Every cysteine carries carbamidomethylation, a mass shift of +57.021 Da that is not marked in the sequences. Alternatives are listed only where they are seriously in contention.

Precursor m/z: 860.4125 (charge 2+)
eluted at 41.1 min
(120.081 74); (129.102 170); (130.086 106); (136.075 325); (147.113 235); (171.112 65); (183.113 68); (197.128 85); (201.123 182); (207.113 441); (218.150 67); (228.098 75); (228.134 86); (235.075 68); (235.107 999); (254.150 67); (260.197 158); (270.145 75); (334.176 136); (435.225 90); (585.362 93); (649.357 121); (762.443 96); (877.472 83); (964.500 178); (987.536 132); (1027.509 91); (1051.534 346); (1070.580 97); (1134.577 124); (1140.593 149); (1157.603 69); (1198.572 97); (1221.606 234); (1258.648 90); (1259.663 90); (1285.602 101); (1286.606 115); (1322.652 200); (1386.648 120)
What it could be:
1. YAVTSM(ox)SSDIM(ox)EILK: 99%
Elemental formula: C73H122N16O27S2 | Error: -0.1 ppm | Explained intensity: 82% | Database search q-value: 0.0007 | From protein: Beta-ketoacyl-[acyl-carrier-protein] synthase III (fabH, A0A2G9IGV1) | Species: Prevotella intermedia | Neutral mass: 1718.810 Da | Residues whose order the peaks leave open: Y1-A2, M11-I13
Fragment annotation: {"147.113": "y1", "260.197": "y2", "649.357": "y5", "762.443": "y6", "877.472": "y7", "964.500": "y8", "1051.534": "y9", "1198.572": "y10", "1285.602": "y11", "1386.648": "y12", "235.107": "b2", "334.176": "b3", "435.225": "b4", "129.102": "y1-H2O", "130.086": "y1-NH3", "585.362": "y5-CH4SO", "987.536": "y9-CH4SO", "1134.577": "y10-CH4SO", "1221.606": "y11-CH4SO", "1322.652": "y12-CH4SO", "207.113": "a2", "171.112": "int AV", "183.113": "int VT-H2O", "201.123": "int VT", "235.075": "int SM(ox)", "136.075": "imm. Y", "1286.606": "y11 isotope"}

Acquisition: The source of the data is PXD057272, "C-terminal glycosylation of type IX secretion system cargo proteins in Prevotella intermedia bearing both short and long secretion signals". Organism of origin: Prevotella intermedia ATCC 25611 = DSM 20706. Conditions of this sample: strain: ATCC 25611; medium: brain-heart infusion and tryptic soy broth with hemin, vitamin K and cysteine; time: 24 h growth. Digestion protease: trypsin. Instrument | Orbitrap Fusion Lumos.